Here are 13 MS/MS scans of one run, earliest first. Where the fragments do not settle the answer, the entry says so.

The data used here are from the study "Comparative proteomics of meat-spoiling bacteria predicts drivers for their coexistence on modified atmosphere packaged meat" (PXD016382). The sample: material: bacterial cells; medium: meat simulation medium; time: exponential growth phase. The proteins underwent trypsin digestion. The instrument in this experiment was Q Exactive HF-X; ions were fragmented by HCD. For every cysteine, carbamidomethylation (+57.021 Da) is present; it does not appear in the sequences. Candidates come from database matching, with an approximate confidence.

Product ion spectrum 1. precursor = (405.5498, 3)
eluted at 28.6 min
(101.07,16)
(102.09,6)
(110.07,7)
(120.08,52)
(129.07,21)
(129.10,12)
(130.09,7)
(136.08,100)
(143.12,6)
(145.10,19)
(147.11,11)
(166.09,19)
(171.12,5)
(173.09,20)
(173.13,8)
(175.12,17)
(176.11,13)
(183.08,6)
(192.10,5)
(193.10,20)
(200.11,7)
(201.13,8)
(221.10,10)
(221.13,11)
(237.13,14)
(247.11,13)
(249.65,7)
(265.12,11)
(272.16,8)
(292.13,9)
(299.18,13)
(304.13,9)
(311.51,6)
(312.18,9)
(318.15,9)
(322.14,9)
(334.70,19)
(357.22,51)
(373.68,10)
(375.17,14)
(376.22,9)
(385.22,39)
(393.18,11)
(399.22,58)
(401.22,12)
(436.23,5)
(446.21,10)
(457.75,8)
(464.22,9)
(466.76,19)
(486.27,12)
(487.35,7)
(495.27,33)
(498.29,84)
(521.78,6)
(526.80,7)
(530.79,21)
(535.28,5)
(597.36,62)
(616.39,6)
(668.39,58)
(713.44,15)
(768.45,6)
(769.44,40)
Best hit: FTANGTHPLEK 60%; alternatively other 40%
Measured neutral mass: 1213.628 Da
Interpreted peaks: 120.08 [Imm-F] | 147.11 [y(1)] | 221.13 [a(2)] | 312.18 [y(5)++] | 130.09 [y(1)-NH3] | 110.07 [Imm-H]

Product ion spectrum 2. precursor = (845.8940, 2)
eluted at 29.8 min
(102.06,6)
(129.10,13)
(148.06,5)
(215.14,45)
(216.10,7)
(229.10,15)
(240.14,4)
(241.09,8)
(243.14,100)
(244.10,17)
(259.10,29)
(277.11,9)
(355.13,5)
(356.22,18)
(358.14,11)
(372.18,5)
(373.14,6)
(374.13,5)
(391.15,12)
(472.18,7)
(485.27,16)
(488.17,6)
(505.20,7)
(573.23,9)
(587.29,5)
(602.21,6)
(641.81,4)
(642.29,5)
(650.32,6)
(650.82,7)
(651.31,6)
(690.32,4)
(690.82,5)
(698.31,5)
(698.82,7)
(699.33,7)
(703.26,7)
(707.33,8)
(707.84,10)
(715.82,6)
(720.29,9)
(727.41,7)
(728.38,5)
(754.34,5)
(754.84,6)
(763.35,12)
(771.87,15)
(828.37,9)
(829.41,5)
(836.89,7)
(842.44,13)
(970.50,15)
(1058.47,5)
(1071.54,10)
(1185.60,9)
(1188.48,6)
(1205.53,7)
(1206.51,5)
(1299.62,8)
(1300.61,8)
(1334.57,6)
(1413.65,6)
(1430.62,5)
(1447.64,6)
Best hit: IELEKNDQTNNNEE at M+1 90%
Share of listed intensity explained: 77%
Bonds covered: 11 of 13
Measured neutral mass: 1689.773 Da (M+1 peak)
Interpreted peaks: 243.14 [b(2)] | 215.14 [a(2)] | 259.10 [y(2)-H2O] | 356.22 [b(3)] | 244.10 [int(DQ)] | 485.27 [b(4)] | 771.87 [b(13)++] | 970.50 [b(8)] | 229.10 [int(NN)] | 842.44 [b(7)] | 763.35 [b(13)-NH3++] | 391.15 [y(3)] | 358.14 [int(NDQ)] | 1071.54 [b(9)] | 1185.60 [b(10)] | 277.11 [y(2)] | 720.29 [y(6)] | 707.33 [b(12)++] | 1299.62 [b(11)] | 836.89 [precursor-NH3++] | 727.41 [b(6)] | 216.10 [int(TN)] | 703.26 [y(6)-NH3] | 698.82 [b(12)-NH3++] | 505.20 [y(4)] | 1205.53 [y(10)] | 472.18 [int(NNNE)] | 373.14 [y(3)-H2O] | 1447.64 [y(12)] | 1188.48 [y(10)-NH3] | 102.06 [Imm-E] | 650.32 [b(11)++] | 488.17 [y(4)-NH3] | 602.21 [y(5)-NH3] | 715.82 [y(12)-NH3++] | 1334.57 [y(11)] | 372.18 [int(ELE)] | 148.06 [y(1)] | 1430.62 [y(12)-NH3] | 374.13 [y(3)-NH3] | 641.81 [b(11)-NH3++]

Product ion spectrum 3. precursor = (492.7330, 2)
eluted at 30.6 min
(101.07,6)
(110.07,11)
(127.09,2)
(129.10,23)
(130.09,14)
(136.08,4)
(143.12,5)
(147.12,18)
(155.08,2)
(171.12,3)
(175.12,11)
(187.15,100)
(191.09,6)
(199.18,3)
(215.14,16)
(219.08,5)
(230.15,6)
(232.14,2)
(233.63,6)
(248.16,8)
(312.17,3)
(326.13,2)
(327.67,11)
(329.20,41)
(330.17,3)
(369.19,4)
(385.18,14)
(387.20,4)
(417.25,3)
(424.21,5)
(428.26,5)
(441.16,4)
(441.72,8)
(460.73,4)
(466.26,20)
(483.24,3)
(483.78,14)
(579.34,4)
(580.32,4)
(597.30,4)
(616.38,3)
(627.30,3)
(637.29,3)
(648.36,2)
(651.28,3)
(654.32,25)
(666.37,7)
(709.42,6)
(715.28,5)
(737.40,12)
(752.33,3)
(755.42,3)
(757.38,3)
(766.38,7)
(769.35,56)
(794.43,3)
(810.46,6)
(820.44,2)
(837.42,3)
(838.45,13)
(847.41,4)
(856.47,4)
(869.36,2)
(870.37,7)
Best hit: M[Oxidation]AGEYLER 90%
Mass error: +13.4 ppm
Share of listed intensity explained: 8%
Bonds covered: 5 of 7
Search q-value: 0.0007
Measured neutral mass: 983.451 Da
Interpreted peaks: 175.12 [y(1)] | 766.38 [y(6)] | 191.09 [a(2)] | 219.08 [b(2)] | 580.32 [y(4)] | 136.08 [Imm-Y] | 460.73 [precursor-CH4SO++] | 417.25 [y(3)] | 837.42 [y(7)] | 155.08 [b(2)-CH4SO]

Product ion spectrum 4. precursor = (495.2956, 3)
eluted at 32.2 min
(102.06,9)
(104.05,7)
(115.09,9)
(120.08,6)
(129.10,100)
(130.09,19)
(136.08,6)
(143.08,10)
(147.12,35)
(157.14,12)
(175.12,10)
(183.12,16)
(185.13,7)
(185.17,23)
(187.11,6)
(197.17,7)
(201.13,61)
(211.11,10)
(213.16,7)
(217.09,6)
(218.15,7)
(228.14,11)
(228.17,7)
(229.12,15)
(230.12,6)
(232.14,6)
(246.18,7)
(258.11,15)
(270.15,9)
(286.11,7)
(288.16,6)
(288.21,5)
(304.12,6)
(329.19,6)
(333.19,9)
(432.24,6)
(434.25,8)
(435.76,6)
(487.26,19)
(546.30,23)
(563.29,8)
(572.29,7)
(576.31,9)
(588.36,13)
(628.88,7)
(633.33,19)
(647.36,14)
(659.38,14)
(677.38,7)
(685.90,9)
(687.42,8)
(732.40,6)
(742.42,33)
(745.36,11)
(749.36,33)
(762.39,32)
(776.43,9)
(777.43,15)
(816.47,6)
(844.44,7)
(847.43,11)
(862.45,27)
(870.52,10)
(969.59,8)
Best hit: LNSTVVKPANEAIK 90%
Mass error: +16.4 ppm
Share of listed intensity explained: 30%
Bonds covered: 6 of 13
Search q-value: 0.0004
Organism: Carnobacterium divergens
Measured neutral mass: 1482.865 Da
Interpreted peaks: 129.10 [y(1)-H2O] | 147.12 [y(1)] | 742.42 [y(7)] | 130.09 [y(1)-NH3] | 228.14 [b(2)] | 211.11 [b(2)-NH3] | 870.52 [y(8)] | 685.90 [y(13)++] | 102.06 [Imm-E] | 969.59 [y(9)] | 628.88 [y(12)++] | 677.38 [y(13)-NH3++] | 435.76 [y(8)++]

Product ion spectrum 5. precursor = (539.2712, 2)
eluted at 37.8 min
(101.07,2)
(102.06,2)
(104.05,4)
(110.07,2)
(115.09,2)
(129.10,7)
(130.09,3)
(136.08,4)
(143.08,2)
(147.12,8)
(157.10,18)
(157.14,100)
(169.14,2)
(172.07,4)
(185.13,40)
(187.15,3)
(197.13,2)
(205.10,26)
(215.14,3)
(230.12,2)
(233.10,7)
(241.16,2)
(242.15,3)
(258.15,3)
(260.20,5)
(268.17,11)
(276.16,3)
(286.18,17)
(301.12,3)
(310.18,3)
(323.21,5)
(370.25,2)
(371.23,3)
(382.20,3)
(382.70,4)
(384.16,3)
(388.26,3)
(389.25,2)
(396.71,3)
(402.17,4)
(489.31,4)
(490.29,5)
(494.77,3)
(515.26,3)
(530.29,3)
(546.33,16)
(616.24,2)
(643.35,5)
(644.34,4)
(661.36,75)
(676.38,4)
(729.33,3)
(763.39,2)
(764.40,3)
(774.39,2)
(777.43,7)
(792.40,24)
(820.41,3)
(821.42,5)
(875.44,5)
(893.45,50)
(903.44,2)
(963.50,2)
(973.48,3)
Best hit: NGETWTIEK 90%
Mass error: +13.0 ppm
Share of listed intensity explained: 11%
Bonds covered: 8 of 8
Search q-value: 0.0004
Organism: Carnobacterium divergens
Measured neutral mass: 1076.528 Da
Interpreted peaks: 147.12 [y(1)] | 777.43 [y(6)] | 129.10 [y(1)-H2O] | 490.29 [y(4)] | 402.17 [b(4)] | 172.07 [b(2)] | 676.38 [y(5)] | 130.09 [y(1)-NH3] | 276.16 [y(2)] | 301.12 [b(3)] | 258.15 [y(2)-H2O] | 371.23 [y(3)-H2O] | 384.16 [b(4)-H2O] | 389.25 [y(3)] | 102.06 [Imm-E] | 963.50 [y(8)]

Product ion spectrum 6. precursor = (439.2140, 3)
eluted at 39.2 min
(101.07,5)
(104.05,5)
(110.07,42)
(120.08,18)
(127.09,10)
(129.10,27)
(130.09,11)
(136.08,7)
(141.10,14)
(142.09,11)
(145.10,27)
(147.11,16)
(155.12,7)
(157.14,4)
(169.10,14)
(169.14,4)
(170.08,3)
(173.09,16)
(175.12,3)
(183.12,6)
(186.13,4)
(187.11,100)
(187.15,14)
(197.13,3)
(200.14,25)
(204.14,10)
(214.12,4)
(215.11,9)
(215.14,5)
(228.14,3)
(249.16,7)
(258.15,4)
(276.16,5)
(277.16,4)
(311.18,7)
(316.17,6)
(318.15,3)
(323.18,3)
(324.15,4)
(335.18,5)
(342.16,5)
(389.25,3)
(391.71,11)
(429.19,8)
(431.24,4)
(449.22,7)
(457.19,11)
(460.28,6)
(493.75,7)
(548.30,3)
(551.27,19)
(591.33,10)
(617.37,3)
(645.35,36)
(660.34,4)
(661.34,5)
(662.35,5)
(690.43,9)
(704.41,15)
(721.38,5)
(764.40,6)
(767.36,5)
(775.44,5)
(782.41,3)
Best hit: DVDGFHPVNMGK 99%
Mass error: +13.3 ppm
Share of listed intensity explained: 55%
Bonds covered: 9 of 11
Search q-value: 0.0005
Measured neutral mass: 1314.620 Da
Interpreted peaks: 187.11 [a(2)] | 110.07 [Imm-H] | 645.35 [y(6)] | 129.10 [y(1)-H2O] | 551.27 [y(10)++] | 120.08 [Imm-F] | 147.11 [y(1)] | 391.71 [y(7)++] | 130.09 [y(1)-NH3] | 457.19 [int(DGFH)] | 204.14 [y(2)] | 215.11 [b(2)] | 449.22 [y(4)] | 493.75 [y(9)++] | 311.18 [int(PVN)] | 104.05 [Imm-M] | 342.16 [int(GFH)] | 335.18 [y(3)] | 186.13 [y(2)-H2O] | 169.14 [int(PV-CO)] | 214.12 [int(VN)] | 197.13 [int(PV)] | 782.41 [y(7)] | 548.30 [y(5)] | 323.18 [y(6)++]

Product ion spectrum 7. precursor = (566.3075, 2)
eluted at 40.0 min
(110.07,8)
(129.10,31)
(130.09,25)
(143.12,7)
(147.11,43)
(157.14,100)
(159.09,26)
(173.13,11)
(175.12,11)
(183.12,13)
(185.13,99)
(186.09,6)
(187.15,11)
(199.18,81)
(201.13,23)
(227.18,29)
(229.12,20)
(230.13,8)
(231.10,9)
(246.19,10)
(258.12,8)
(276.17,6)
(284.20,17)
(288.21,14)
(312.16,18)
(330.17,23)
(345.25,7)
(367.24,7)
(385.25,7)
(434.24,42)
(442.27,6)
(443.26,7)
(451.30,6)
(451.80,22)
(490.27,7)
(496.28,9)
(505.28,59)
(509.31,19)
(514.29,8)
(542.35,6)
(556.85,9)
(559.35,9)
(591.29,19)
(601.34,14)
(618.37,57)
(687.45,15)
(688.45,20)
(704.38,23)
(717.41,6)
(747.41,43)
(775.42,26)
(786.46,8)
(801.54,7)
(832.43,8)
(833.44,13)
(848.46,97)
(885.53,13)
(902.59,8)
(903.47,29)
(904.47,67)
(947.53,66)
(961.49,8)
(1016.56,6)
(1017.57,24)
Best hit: VAWALSNQSR 90%
Mass error: +15.2 ppm
Share of listed intensity explained: 8%
Bonds covered: 5 of 9
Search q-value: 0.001
Organism: Carnobacterium divergens
Measured neutral mass: 1130.600 Da
Interpreted peaks: 775.42 [y(7)] | 159.09 [Imm-W] | 704.38 [y(6)] | 591.29 [y(5)] | 175.12 [y(1)] | 961.49 [y(8)] | 143.12 [a(2)]
Further peaks fit a co-eluting peptide: LDTIKVDVVK, charge 2, m/z 565.35; its peaks: 147.11 [y(1)] | 229.12 [b(2)] | 246.19 [y(2)] | 330.17 [b(3)] | 345.25 [y(3)] | 559.35 [y(5)] | 687.45 [y(6)]

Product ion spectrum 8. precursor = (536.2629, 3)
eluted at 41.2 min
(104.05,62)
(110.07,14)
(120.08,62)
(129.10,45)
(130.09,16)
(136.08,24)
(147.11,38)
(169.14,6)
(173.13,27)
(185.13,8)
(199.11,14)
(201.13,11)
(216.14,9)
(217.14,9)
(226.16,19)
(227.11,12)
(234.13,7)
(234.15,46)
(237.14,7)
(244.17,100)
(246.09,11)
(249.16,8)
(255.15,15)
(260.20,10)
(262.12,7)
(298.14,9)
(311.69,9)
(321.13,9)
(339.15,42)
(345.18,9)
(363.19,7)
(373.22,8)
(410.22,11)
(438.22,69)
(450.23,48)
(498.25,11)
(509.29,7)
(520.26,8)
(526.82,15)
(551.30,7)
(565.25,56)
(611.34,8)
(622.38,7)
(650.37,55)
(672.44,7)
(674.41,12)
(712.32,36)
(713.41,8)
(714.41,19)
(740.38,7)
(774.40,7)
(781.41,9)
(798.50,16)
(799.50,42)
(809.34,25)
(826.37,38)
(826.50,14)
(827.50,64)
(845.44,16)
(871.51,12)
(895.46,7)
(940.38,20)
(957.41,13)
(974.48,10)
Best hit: SNHVVIMNFDSESK 99%
Mass error: +13.2 ppm
Share of listed intensity explained: 58%
Bonds covered: 10 of 13
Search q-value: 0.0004
Measured neutral mass: 1605.767 Da
Interpreted peaks: 438.22 [b(4)] | 120.08 [Imm-F] | 104.05 [Imm-M] | 565.25 [y(5)] | 650.37 [b(6)] | 450.23 [y(4)] | 234.15 [y(2)] | 129.10 [y(1)-H2O] | 339.15 [b(3)] | 147.11 [y(1)] | 826.37 [y(7)] | 712.32 [y(6)] | 809.34 [y(7)-NH3] | 940.38 [y(8)-NH3] | 130.09 [y(1)-NH3] | 110.07 [Imm-H] | 957.41 [y(8)] | 410.22 [a(4)] | 246.09 [int(MN)] | 216.14 [y(2)-H2O] | 781.41 [b(7)] | 345.18 [y(3)-H2O] | 321.13 [b(3)-H2O] | 520.26 [b(5)-NH3] | 622.38 [a(6)] | 234.13 [int(NF-CO)] | 895.46 [b(8)] | 363.19 [y(3)] | 237.14 [int(HV)] | 262.12 [int(NF)]

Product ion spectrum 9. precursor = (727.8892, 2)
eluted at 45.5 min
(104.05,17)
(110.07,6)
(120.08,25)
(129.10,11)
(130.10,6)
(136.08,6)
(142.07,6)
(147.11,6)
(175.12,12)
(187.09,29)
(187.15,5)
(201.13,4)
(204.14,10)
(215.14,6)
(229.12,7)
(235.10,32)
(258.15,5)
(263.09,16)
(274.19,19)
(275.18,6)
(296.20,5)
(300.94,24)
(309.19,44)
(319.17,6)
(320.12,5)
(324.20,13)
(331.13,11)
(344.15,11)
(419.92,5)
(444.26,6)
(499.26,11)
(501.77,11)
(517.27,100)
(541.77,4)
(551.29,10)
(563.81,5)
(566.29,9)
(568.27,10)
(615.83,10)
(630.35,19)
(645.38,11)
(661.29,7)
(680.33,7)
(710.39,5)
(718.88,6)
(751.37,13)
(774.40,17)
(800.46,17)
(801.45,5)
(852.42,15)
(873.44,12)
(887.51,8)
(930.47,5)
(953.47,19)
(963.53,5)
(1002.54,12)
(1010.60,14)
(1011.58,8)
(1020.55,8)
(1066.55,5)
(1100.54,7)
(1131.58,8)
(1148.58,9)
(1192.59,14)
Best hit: [Gln->pyro-Glu]-QIVEDLEKNEVR 99%
Mass error: +15.5 ppm
Share of listed intensity explained: 19%
Bonds covered: 7 of 11
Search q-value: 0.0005
Organism: Carnobacterium divergens
Measured neutral mass: 1453.764 Da
Interpreted peaks: 274.19 [y(2)] | 324.20 [b(3)] | 175.12 [y(1)] | 1002.54 [y(8)] | 501.77 [y(8)++] | 645.38 [y(5)] | 344.15 [int(VED)] | 568.27 [b(5)] | 615.83 [y(10)++] | 566.29 [y(9)++] | 887.51 [y(7)] | 1131.58 [y(9)] | 444.26 [y(7)++] | 718.88 [precursor-H2O++] | 296.20 [a(3)]
Further peaks fit a co-eluting peptide: MMGDGYAVIPTDGK, charge 2, m/z 727.85; its peaks: 147.11 [y(1)] | 204.14 [y(2)] | 263.09 [b(2)] | 319.17 [y(3)] | 320.12 [b(3)] | 517.27 [y(5)] | 630.35 [y(6)] | 800.46 [y(8)] | 963.53 [y(9)] | 1020.55 [y(10)] | 1192.59 [y(12)]

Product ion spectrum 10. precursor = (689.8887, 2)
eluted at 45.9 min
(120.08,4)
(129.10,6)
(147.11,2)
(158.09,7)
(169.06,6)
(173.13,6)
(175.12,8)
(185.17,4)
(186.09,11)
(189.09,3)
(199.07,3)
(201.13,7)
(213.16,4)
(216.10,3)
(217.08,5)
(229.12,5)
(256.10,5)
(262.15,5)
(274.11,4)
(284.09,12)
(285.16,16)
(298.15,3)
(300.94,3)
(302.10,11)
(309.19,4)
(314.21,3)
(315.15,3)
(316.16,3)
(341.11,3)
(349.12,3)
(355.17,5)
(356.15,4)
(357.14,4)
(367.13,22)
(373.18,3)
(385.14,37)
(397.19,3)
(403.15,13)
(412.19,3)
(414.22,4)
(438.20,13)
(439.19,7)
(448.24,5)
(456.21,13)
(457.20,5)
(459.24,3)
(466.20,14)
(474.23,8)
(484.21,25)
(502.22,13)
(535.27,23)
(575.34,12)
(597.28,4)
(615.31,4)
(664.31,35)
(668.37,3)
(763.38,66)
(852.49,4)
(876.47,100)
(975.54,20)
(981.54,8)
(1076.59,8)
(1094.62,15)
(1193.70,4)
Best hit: NAVLEAIETYKK 90%
Mass error: +9.0 ppm
Share of listed intensity explained: 12%
Bonds covered: 6 of 11
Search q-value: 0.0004
Organism: Carnobacterium divergens
Measured neutral mass: 1377.763 Da
Interpreted peaks: 285.16 [b(3)] | 1094.62 [y(9)] | 186.09 [b(2)] | 981.54 [y(8)] | 158.09 [a(2)] | 129.10 [y(1)-H2O] | 169.06 [b(2)-NH3] | 852.49 [y(7)] | 1193.70 [y(10)] | 668.37 [y(5)] | 147.11 [y(1)]

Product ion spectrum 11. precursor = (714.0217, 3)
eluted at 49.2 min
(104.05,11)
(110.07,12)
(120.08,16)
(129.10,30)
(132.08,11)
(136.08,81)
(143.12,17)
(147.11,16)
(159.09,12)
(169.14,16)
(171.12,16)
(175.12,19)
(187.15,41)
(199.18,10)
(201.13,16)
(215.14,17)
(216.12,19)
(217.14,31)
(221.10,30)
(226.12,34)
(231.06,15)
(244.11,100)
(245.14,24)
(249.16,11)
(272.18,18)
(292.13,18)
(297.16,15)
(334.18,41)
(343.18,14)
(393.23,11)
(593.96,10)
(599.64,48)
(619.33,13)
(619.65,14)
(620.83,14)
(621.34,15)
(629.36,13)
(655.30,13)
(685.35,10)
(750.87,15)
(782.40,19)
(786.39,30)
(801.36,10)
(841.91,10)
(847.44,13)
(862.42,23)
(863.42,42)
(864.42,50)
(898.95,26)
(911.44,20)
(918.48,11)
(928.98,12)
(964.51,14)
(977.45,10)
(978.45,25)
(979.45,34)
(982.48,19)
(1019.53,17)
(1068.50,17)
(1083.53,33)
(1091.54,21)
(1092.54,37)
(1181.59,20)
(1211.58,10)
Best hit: DDLPQAMEGFGNVHHVAFR 90%
Mass error: +22.3 ppm
Share of listed intensity explained: 19%
Bonds covered: 9 of 18
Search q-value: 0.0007
Measured neutral mass: 2139.043 Da
Interpreted peaks: 599.64 [y(16)+++] | 786.39 [y(14)++] | 898.95 [y(16)++] | 175.12 [y(1)] | 1019.53 [y(9)-NH3] | 120.08 [Imm-F] | 750.87 [y(13)++] | 231.06 [b(2)] | 620.83 [y(11)++] | 629.36 [y(5)] | 110.07 [Imm-H] | 393.23 [y(3)] | 104.05 [Imm-M] | 841.91 [y(15)-NH3++] | 685.35 [y(12)++]

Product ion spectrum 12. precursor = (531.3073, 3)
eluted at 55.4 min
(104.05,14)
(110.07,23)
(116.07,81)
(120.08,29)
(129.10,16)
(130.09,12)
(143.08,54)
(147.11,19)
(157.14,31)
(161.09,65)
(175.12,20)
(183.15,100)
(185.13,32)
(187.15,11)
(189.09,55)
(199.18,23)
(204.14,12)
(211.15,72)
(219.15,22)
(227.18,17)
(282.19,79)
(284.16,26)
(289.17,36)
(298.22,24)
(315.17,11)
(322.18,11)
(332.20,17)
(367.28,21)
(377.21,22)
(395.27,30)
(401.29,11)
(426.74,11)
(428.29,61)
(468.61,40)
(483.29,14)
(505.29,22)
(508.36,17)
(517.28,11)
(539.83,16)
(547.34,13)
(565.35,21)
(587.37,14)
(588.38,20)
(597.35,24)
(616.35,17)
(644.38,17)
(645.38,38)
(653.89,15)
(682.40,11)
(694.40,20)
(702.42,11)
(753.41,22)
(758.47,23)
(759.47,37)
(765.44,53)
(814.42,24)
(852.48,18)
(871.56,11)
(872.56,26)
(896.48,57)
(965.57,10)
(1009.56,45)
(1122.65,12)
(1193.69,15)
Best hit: STPLAILMAEHPALK 99%
Mass error: +12.4 ppm
Share of listed intensity explained: 42%
Bonds covered: 11 of 14
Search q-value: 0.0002
Organism: Carnobacterium divergens
Measured neutral mass: 1590.900 Da
Interpreted peaks: 282.19 [int(PLA)] | 161.09 [a(2)] | 428.29 [y(4)] | 896.48 [y(8)] | 189.09 [b(2)] | 765.44 [y(7)] | 1009.56 [y(9)] | 468.61 [y(13)+++] | 395.27 [int(PLAI)] | 298.22 [int(LAI)] | 597.35 [y(11)++] | 110.07 [Imm-H] | 505.29 [y(9)++] | 565.35 [y(5)] | 694.40 [y(6)] | 147.11 [y(1)] | 508.36 [int(PLAIL)] | 129.10 [y(1)-H2O] | 653.89 [y(12)++] | 1193.69 [y(11)] | 104.05 [Imm-M] | 130.09 [y(1)-NH3] | 1122.65 [y(10)] | 702.42 [y(13)++]

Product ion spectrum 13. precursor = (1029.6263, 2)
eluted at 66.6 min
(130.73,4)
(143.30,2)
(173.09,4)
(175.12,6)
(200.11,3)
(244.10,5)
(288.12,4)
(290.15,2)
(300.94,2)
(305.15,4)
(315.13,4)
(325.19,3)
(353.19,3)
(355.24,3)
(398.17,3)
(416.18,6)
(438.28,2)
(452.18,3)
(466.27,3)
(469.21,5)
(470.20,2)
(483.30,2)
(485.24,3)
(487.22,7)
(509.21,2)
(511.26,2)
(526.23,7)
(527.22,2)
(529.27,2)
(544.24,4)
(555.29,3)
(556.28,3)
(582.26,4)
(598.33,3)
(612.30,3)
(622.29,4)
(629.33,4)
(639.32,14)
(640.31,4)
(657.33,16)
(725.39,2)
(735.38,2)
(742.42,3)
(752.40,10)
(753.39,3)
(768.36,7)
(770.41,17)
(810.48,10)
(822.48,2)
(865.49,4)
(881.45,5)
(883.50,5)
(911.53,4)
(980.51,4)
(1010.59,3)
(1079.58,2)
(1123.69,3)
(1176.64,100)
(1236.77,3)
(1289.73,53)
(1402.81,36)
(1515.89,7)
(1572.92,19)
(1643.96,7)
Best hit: AQLPEALVILVTPPPSTALK 90%
Mass error: +11.9 ppm
Share of listed intensity explained: 6%
Bonds covered: 6 of 19
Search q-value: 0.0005
Organism: Carnobacterium divergens
Measured neutral mass: 2057.238 Da
Interpreted peaks: 810.48 [y(8)] | 911.53 [y(9)] | 200.11 [b(2)] | 1236.77 [y(12)] | 1123.69 [y(11)] | 1010.59 [y(10)] | 822.48 [b(8)]
Further peaks fit a co-eluting peptide: TADQAGLIIPVVISVYEDR, charge 2, m/z 1030.07; its peaks: 173.09 [b(2)] | 175.12 [y(1)] | 288.12 [b(3)] | 290.15 [y(2)] | 416.18 [b(4)] | 487.22 [b(5)] | 544.24 [b(6)] | 582.26 [y(4)] | 657.33 [b(7)] | 768.36 [y(6)] | 770.41 [b(8)] | 881.45 [y(7)] | 883.50 [b(9)] | 980.51 [y(8)] | 1079.58 [y(9)] | 1176.64 [y(10)] | 1289.73 [y(11)] | 1402.81 [y(12)] | 1515.89 [y(13)] | 1572.92 [y(14)] | 1643.96 [y(15)]